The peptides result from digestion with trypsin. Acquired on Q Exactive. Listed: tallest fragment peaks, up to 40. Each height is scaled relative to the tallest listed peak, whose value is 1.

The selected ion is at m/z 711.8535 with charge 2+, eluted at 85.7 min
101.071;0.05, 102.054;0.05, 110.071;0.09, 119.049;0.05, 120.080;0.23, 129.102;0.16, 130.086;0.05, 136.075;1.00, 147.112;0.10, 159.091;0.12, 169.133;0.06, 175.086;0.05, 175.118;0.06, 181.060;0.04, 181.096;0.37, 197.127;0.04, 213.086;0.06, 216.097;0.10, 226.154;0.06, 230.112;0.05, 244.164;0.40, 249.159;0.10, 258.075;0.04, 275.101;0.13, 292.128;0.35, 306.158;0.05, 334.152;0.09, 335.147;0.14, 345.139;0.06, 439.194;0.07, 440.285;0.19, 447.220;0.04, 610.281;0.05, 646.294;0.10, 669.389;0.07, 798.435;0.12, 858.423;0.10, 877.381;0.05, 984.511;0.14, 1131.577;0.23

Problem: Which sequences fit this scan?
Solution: YQFWETQPVPK, 99%

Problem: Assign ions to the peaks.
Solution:
| m/z | ion |
|---|---|
| 101.071 | imm. Q |
| 102.054 | imm. E |
| 120.080 | imm. F |
| 129.102 | y1-H2O |
| 130.086 | y1-NH3 |
| 136.075 | imm. Y |
| 147.112 | y1 |
| 159.091 | imm. W |
| 169.133 | int. PV-CO |
| 197.127 | int. PV |
| 226.154 | y2-H2O |
| 230.112 | int. TQ |
| 244.164 | y2 |
| 275.101 | b2-NH3 |
| 292.128 | b2 |
| 306.158 | int. FW-CO |
| 334.152 | int. FW |
| 439.194 | b3 |
| 440.285 | y4 |
| 669.389 | y6 |
| 798.435 | y7 |
| 984.511 | y8 |
| 1131.577 | y9 |